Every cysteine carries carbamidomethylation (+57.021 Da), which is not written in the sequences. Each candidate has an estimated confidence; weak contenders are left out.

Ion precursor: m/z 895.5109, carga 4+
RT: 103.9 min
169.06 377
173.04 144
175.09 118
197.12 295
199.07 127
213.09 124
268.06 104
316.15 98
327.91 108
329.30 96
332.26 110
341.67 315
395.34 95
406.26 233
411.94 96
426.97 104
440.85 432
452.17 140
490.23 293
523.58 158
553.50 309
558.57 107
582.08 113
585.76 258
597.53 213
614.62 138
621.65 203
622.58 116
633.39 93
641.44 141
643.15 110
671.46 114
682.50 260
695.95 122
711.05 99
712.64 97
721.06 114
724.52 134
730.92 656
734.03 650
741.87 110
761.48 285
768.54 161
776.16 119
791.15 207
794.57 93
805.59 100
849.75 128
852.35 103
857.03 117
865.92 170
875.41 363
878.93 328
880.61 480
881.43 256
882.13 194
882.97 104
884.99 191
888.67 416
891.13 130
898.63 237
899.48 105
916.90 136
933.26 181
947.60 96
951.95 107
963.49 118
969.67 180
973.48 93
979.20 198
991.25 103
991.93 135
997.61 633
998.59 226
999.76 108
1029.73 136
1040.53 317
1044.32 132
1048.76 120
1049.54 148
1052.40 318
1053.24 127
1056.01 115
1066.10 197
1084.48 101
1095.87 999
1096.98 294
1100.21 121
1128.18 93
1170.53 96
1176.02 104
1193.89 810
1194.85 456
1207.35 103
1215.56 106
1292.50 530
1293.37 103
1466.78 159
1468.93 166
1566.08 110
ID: RLVALEESVPVPVPLDELGVPQPDPQKLVGFLK (90%)
Molecular formula: C166H272N40O47; Monoisotopic mass: 3578.0124 Da; Intensity explained: 37%; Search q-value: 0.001; From protein: DNA polymerase I (polA, B7KNU4); Location: 273-305; Organism: Methylorubrum extorquens; Stretches of unproven order: R1-L5, E7-S8, P10-V11, P12-V13, P14-D16, E17-L18, P21-Q22, P23-D24, P25-K33
Fragment ions: 341.67 (b6++), 553.50 (b5), 597.53 (b11++), 621.65 (y11++), 682.50 (b6), 730.92 (y20+++), 734.03 (y13++), 794.57 (b7-NH3), 880.61 (b8-H2O), 881.43 (b8-H2O M+1), 891.13 (precursor-H2O++++), 898.63 (b8), 899.48 (b8 M+1), 933.26 (y17++), 969.67 (a9), 979.20 (b18++), 997.61 (b9), 998.59 (b9 M+1), 1029.73 (y9), 1095.87 (y20++), 1193.89 (y22++), 1468.93 (b14-H2O), 1566.08 (y14)

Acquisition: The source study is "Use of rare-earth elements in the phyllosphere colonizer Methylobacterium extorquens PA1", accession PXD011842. The biological source of the sample is Methylorubrum extorquens PA1. Experimental condition: strain: PA1; material: bacterial cells. The protease here was trypsin. Instrument = Orbitrap Fusion; fragmentation = HCD. Fragment m/z values are accurate only to about 0.5.